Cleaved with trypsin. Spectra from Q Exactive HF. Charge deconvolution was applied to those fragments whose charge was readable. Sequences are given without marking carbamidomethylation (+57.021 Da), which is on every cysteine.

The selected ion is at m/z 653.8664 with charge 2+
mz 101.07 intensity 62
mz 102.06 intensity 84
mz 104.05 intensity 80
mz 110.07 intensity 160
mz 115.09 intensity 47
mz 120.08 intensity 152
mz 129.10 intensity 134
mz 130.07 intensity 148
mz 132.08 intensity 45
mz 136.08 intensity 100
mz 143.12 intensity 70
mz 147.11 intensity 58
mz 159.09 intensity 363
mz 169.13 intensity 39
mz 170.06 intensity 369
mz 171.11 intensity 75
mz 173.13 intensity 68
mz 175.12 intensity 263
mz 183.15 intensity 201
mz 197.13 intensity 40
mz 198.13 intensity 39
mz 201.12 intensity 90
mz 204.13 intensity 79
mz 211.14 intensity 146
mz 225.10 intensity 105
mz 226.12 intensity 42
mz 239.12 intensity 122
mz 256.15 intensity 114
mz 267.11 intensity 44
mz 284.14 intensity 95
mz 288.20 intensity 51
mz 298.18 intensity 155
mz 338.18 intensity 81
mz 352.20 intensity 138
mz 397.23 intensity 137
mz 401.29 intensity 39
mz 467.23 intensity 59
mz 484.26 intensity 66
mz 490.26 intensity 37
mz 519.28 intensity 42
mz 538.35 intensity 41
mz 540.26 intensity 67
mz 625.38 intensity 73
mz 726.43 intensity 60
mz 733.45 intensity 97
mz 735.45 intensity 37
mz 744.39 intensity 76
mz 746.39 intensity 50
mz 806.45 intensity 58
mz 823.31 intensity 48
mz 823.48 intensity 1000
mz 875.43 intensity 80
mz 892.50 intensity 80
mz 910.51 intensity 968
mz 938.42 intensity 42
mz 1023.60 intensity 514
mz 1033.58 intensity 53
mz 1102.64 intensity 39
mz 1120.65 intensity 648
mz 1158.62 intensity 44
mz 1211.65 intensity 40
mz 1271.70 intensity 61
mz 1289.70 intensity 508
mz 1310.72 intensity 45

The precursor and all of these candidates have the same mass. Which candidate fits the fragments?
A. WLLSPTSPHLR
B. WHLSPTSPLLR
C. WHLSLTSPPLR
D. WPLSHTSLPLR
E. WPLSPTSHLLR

E fits best. b and y ions that find a matching peak: 3 for A, 4 for B, 3 for C, 9 for D and 13 for E.

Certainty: very strong
Annotation: immonium H at 110.07; immonium W at 159.09; internal LS-CO at 173.13; y1 at 175.12; internal PL-CO at 183.15; internal LS at 201.12; internal PL at 211.14; internal SH at 225.10; a2 at 256.15; b2 at 284.14; y2 at 288.20; internal PLS at 298.18; internal SHL at 338.18; b3 at 397.23; y3 at 401.29; b4 at 484.26; y4 at 538.35; y5 at 625.38; y6 at 726.43; y7-NH3 at 806.45; y7 at 823.48; y8-H2O at 892.50; y8 at 910.51; y9 at 1023.60; y10-H2O at 1102.64; y10 at 1120.65